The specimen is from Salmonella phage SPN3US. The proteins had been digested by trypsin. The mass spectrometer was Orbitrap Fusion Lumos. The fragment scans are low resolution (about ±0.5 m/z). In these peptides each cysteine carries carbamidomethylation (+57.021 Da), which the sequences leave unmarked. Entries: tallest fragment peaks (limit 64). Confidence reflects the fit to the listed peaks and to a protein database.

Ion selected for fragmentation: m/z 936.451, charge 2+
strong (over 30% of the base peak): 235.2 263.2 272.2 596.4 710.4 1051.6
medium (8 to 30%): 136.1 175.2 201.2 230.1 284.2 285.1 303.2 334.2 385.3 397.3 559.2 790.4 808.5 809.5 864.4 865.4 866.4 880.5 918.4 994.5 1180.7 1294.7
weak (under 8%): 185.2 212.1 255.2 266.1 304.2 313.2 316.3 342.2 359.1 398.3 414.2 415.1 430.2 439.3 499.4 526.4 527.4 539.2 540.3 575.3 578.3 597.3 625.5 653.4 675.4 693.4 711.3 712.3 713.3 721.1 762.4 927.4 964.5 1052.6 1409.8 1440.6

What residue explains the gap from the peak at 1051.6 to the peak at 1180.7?
That is a gap of 129.1, so it matches glutamate (E) (residue mass 129.0).

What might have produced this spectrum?
YVAEDNEGNAVNPNLPR - 0.99

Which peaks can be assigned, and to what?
[(175.2, "y(1)"), (235.2, "a(2)"), (255.2, "y(2)-NH3"), (263.2, "b(2)"), (272.2, "y(2)"), (316.3, "b(3)-H2O"), (334.2, "b(3)"), (385.3, "y(3)"), (499.4, "y(4)"), (526.4, "y(10)(2+)"), (596.4, "y(5)"), (597.3, "y(5) iso1"), (675.4, "b(6)-NH3"), (693.4, "y(6)-NH3"), (710.4, "y(6)"), (711.3, "y(6) iso1"), (809.5, "y(7)"), (880.5, "y(8)"), (927.4, "parent-H2O(2+)"), (964.5, "a(9)"), (994.5, "y(9)"), (1051.6, "y(10)"), (1052.6, "y(10) iso1"), (1180.7, "y(11)"), (1294.7, "y(12)"), (1409.8, "y(13)")]

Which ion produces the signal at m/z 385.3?
The m/z 385.3 peak is y(3), meaning the last 3 residues (LPR), charge 1+.

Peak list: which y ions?
y1, y2, y3, y4, y5, y6, y7, y8, y9, y10, y11, y12 and y13.